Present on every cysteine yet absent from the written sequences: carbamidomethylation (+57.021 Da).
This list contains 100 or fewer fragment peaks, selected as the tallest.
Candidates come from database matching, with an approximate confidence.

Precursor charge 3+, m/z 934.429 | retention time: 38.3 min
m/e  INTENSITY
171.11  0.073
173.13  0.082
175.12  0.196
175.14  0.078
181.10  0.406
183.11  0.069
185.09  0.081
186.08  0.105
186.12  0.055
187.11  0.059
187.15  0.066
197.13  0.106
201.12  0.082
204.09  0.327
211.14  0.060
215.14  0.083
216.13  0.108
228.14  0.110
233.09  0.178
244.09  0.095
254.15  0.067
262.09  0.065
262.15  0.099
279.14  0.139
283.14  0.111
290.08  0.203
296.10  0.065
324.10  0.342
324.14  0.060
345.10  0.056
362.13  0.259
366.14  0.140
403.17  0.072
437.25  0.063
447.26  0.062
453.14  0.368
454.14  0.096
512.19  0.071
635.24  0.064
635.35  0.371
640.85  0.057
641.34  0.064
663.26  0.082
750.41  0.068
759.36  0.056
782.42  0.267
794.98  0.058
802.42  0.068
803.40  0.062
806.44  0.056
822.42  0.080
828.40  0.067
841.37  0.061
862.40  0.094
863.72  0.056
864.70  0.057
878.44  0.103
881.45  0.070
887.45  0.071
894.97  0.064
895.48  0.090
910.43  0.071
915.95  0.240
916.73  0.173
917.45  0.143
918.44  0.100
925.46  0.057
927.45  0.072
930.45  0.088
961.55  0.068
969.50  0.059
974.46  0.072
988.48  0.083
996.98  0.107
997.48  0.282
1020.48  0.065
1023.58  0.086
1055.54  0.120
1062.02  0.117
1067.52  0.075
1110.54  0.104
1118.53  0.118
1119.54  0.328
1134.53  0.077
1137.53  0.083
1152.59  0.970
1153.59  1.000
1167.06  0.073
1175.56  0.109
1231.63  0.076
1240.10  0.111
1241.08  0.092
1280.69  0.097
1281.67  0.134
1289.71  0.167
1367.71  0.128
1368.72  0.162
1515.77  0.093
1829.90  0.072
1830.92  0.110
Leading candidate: YCEINEYGGNSFSKPCIFPSIYR
Certainty: high
Competing matches: none
Modifications: only the fixed ones; Molecular formula: C126H181N31O38S2; Intensity explained: 36%; Cleavages seen: 12 of 22; Protein: Epididymal sperm-binding protein 1 (ELSPBP1, M3XZ35); Residues: 139-161; Neutral mass: 2800.265 Da
Peak annotations:
- 175.12: y1
- 296.10: a2
- 324.10: b2
- 403.17: int CEI
- 453.14: b3
- 635.35: y5
- 640.85: y10^2
- 782.42: y6
- 988.48: y17-17^2
- 996.98: y17^2
- 1055.54: y8
- 1118.53: y19^2
- 1152.59: y9
- 1153.59: y9 isotope
- 1280.69: y10
- 1367.71: y11
- 1368.72: y11 isotope
- 1829.90: y16
- 1830.92: y16 isotope

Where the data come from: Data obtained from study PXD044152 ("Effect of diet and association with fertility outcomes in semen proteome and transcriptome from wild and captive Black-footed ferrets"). Organism(s): Mustela nigripes. enzyme=trypsin.